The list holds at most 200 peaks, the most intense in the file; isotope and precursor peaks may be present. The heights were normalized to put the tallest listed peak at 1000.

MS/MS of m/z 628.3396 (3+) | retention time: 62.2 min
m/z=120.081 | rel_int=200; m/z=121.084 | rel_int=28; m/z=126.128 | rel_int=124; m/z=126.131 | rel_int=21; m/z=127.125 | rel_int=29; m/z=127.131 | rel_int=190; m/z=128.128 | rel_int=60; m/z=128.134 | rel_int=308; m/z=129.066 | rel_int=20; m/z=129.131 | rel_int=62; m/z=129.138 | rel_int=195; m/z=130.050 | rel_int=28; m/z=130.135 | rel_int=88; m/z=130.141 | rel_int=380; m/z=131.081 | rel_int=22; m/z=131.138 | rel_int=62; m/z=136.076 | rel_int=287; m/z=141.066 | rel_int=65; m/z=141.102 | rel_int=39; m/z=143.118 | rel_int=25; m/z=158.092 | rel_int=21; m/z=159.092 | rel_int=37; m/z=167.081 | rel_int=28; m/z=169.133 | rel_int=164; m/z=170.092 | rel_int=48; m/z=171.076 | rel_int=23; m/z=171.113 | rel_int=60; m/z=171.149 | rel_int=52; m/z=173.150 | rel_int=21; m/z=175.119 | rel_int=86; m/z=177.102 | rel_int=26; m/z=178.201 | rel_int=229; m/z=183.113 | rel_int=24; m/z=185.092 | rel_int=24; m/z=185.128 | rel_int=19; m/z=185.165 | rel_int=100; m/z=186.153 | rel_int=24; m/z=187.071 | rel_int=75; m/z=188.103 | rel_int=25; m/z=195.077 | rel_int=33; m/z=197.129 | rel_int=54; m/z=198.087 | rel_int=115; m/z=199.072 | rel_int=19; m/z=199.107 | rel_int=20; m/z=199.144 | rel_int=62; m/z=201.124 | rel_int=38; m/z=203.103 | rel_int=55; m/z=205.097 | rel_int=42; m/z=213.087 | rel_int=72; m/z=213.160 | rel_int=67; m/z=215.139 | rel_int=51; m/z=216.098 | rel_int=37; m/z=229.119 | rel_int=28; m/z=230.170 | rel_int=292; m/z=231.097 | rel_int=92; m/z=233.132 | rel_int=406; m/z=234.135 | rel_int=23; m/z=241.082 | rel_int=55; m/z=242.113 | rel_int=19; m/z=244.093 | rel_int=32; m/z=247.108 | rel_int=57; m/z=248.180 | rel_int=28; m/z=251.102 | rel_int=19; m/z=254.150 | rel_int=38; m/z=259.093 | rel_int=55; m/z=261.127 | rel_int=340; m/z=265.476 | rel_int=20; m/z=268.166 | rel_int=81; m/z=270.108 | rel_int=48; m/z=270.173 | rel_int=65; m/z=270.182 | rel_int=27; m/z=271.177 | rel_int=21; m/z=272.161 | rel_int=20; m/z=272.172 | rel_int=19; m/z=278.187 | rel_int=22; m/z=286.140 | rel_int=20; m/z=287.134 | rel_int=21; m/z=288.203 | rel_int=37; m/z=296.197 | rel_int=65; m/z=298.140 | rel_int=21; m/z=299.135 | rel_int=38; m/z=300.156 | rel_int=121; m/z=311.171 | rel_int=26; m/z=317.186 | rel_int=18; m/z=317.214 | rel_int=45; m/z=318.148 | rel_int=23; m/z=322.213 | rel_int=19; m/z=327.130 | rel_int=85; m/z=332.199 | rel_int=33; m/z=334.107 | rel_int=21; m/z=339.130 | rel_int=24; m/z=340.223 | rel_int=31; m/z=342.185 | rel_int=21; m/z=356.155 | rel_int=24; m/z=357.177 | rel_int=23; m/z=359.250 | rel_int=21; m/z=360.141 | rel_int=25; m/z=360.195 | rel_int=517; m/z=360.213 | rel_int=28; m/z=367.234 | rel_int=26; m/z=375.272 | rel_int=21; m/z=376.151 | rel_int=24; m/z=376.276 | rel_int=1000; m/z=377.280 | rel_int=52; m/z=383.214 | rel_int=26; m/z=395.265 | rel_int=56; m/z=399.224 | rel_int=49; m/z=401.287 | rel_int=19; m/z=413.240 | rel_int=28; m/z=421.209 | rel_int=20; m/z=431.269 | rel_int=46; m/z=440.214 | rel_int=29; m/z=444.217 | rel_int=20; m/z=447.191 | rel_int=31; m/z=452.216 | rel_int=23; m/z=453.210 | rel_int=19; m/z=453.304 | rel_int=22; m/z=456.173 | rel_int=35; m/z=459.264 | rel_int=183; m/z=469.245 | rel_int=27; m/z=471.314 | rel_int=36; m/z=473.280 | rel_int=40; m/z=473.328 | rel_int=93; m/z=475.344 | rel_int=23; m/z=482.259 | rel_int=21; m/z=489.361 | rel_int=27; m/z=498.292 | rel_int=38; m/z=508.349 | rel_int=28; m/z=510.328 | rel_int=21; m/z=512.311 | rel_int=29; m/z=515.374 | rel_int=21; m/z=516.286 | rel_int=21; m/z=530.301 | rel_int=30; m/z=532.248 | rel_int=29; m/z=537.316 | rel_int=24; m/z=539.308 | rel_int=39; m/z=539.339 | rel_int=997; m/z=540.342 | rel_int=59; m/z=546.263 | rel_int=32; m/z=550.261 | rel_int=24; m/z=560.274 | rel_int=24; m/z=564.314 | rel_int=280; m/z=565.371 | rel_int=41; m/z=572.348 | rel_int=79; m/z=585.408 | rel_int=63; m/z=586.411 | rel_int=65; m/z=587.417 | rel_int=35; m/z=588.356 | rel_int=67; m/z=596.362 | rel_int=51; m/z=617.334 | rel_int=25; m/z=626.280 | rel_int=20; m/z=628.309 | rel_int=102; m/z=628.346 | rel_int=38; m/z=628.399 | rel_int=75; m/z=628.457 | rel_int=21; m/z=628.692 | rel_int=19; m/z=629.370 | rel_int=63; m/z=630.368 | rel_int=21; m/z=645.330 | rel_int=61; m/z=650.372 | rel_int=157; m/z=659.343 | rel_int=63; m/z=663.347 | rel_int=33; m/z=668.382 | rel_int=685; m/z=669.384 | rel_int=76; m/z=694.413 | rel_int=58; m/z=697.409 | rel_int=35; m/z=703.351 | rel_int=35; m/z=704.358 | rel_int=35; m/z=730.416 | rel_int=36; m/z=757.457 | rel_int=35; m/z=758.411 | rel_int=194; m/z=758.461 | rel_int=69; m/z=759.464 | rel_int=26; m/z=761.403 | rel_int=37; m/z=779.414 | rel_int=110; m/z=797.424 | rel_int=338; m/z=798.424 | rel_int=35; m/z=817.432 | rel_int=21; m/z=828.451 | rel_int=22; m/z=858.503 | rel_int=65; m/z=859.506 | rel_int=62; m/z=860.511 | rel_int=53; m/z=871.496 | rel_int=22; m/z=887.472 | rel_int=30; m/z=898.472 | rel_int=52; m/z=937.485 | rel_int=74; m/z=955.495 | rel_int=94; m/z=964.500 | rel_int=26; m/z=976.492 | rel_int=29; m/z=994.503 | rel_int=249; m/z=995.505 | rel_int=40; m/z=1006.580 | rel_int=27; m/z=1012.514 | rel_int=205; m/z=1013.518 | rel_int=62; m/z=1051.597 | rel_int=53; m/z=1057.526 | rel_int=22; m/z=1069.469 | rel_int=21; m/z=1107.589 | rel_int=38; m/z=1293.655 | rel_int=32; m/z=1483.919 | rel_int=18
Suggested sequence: M(ox)IVVLGEIGGTEEYK(tmt) (0.99)
Modifications: oxidation on M1 and a TMT 6/10/11-plex tag on K15; Calculated monoisotopic mass: 1881.9961 Da; Explained intensity: 67%; Measured neutral mass: 1881.997 Da; Stretches of unproven order: M1-I2, G6-E7
Annotation: [(126.128, "reporter"), (126.131, "reporter"), (127.125, "reporter"), (127.131, "reporter"), (128.128, "reporter"), (128.134, "reporter"), (129.131, "reporter"), (129.138, "reporter"), (130.135, "reporter"), (130.141, "reporter"), (131.138, "reporter"), (136.076, "immonium Y"), (143.118, "int LG-CO"), (171.113, "int LG"), (171.149, "int VV-CO"), (185.165, "int IV-CO"), (187.071, "int GE"), (197.129, "b2-CH4SO"), (198.087, "int GGT-H2O"), (199.144, "int VV"), (203.103, "int TE-CO"), (213.087, "int TE-H2O"), (213.160, "int IV"), (216.098, "int GGT"), (230.170, "cleaved tag"), (231.097, "int TE"), (233.132, "a2"), (234.135, "a2 13C"), (241.082, "int EE-H2O"), (259.093, "int EE"), (261.127, "b2"), (270.173, "y2++"), (270.182, "int VLG"), (296.197, "b3-CH4SO"), (300.156, "int LGE"), (332.199, "a3"), (342.185, "b3-H2O"), (357.177, "int GEIG"), (359.250, "y1-NH3"), (360.141, "int TEE"), (360.195, "b3"), (376.276, "y1"), (377.280, "y1 13C"), (395.265, "b4-CH4SO"), (399.224, "int VLGE"), (413.240, "int LGEI"), (431.269, "a4"), (459.264, "b4"), (469.245, "y6-H2O++"), (508.349, "b5-CH4SO"), (539.339, "y2"), (540.342, "y2 13C"), (565.371, "b6-CH4SO"), (572.348, "b5"), (650.372, "y3-H2O"), (668.382, "y3"), (669.384, "y3 13C"), (694.413, "b7-CH4SO"), (704.358, "y11-NH3++"), (730.416, "a7"), (758.411, "b7"), (779.414, "y4-H2O"), (797.424, "y4"), (798.424, "y4 13C"), (871.496, "b8"), (898.472, "y5"), (937.485, "y6-H2O"), (955.495, "y6"), (994.503, "y7-H2O"), (995.505, "y7-H2O 13C"), (1012.514, "y7"), (1013.518, "y7 13C"), (1107.589, "y8-H2O"), (1293.655, "y10-H2O")]

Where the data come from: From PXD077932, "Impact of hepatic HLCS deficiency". The sample was prepared from Mus musculus. Sample conditions: run type: fraction series; material: liver; genotype: Hlcs floxed; time: 24 h fasted; tmt mix: eGFP-injected control and iCre-injected Hlcs liver knockout; fraction: 18. The protein sample was treated with trypsin for digestion. The instrument in this experiment was Orbitrap Fusion Lumos; ions were fragmented by HCD.